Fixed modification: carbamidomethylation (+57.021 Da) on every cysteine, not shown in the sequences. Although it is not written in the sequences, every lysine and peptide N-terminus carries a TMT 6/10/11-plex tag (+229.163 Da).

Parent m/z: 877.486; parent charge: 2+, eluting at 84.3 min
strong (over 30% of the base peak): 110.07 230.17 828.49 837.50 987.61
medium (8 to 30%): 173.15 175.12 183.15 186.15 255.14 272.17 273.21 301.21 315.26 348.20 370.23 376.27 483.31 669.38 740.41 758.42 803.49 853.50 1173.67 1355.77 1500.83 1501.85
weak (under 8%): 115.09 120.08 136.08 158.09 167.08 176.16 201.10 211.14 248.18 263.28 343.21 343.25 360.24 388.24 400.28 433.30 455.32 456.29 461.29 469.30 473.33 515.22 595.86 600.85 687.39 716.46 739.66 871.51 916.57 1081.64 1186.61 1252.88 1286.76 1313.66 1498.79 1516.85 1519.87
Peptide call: AS[Phospho]LADALPLHIAPR [very strong]
Mods: phosphorylation on S2
Calculated monoisotopic mass: 1752.9491 Da
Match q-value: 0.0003
Source protein: E3 ubiquitin-protein ligase ZNRF1 (ZNRF1, Q8ND25)
Position in protein: 122-135
Species: Homo sapiens
Neutral mass: 1752.957 Da
Ion assignments:
ion	m/z
y1	175.12
y2	272.17
y3	343.21
y4	456.29
y7	803.49
y8	916.57
y9	987.61
y11	1173.67
y12	1286.76
b1	301.21
y1-NH3	158.09
y2-NH3	255.14
y13-H3PO4	1355.77
b2-H3PO4	370.23
b3-H3PO4	483.31
b5-H3PO4	669.38
b6-H3PO4	740.41
b7-H3PO4	853.50
b10-H3PO4²⁺	600.85
a1	273.21
parent-H3PO4²⁺	828.49
LP-CO internal	183.15
LP internal	211.14
PLH internal	348.20
LPLH internal	461.29
immonium H	110.07
whole tag	230.17

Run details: Organism of origin: Homo sapiens. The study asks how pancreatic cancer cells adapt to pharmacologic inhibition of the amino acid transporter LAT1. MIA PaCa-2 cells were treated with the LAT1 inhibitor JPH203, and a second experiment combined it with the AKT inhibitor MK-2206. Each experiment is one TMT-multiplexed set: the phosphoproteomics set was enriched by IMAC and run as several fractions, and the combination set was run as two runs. Protease: trypsin. Acquired on Q Exactive.